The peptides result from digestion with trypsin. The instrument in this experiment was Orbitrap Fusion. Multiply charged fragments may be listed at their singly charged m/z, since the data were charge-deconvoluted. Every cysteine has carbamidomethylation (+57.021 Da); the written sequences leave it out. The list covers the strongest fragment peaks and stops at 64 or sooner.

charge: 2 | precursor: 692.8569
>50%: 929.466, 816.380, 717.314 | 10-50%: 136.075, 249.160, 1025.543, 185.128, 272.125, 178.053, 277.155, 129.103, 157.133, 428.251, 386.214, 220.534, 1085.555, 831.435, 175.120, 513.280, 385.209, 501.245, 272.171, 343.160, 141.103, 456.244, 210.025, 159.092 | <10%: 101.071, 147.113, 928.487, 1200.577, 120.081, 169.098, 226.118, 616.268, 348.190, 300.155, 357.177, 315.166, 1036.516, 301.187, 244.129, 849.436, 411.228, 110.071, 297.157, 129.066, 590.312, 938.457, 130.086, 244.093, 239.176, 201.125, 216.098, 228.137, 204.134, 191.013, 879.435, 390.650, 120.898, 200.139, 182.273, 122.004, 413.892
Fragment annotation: y1 +R = 175.12 | y2 +P = 272.17 | y3 +N = 386.21 | y4 +D = 501.25 | y5 +D = 616.27 | y6 +T = 717.31 | y7 +V = 816.38 | y8 +L = 929.47 | y10 +GV = 1085.56 | y11 +D = 1200.58 | b2 +LA = 185.13 | b3 +D = 300.16 | b4 +G = 357.18 | b5 +V = 456.24 | a2 = 157.13 | a5 = 428.25 | internal VT = 201.13 | internal ADG = 244.09 | internal DGV = 272.13 | internal ADGV = 343.16 | internal DGVL = 385.21
Putative peptide: LADGVLVTDDNPR [0.99]
Elemental formula: C58H97N17O22
Calculated mass: 1383.6994 Da
Precursor mass error: -0.1 ppm
Backbone bonds with an ion: 11 of 12
Neutral mass: 1383.699 Da
Order not fixed by the main ion series: L1-A2